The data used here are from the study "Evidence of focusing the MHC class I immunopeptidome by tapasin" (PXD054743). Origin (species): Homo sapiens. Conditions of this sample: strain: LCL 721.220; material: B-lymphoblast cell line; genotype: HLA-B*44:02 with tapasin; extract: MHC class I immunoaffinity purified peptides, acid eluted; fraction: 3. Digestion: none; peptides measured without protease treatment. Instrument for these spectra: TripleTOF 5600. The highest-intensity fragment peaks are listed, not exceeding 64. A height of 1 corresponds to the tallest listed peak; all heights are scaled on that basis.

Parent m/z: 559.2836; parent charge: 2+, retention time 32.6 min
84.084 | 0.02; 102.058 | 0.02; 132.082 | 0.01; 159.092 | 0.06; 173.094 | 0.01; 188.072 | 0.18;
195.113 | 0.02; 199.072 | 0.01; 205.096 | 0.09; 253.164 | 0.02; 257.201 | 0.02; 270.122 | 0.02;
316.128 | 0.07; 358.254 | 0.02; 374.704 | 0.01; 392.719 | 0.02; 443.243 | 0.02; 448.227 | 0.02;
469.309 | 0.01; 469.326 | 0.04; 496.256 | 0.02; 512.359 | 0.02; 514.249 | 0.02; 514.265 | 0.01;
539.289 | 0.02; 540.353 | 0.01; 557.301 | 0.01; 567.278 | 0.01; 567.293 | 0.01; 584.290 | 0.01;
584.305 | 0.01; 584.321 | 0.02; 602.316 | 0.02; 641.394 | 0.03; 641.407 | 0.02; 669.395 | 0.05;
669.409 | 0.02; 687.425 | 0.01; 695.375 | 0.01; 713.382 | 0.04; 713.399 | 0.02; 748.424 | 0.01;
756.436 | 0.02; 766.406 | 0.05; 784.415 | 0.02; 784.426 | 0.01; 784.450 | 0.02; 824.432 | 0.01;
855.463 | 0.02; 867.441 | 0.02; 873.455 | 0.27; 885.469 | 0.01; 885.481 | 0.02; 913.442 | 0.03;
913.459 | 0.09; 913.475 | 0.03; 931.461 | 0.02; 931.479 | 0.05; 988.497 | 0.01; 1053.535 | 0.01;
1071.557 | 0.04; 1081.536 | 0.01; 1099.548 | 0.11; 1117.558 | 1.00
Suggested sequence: EDLRAKAEW (prob. 90%)
Modified residues: none
Molecular formula: C49H76N14O16
Monoisotopic mass: 1116.5564 Da
Precursor mass error: -3.3 ppm
Explained intensity: 49%
Bonds covered: 4 of 8
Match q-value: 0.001
Protein's organism: Homo sapiens
Precursor neutral mass: 1116.553 Da
Residues the ladder does not order: E1-R4, A5-K6
Ions assigned: 1117.558 precursor; 205.096 y(1); 316.128 y(2)-H2O; 159.092 W immonium; 766.406 b(7)-H2O; 913.475 b(8); 448.227 b(8)-H2O++; 885.481 a(8); 392.719 b(7)++; 713.399 b(6); 756.436 a(7); 496.256 b(4)-H2O; 784.426 b(7); 514.265 b(4); 695.375 b(6)-H2O; 567.293 b(5)-H2O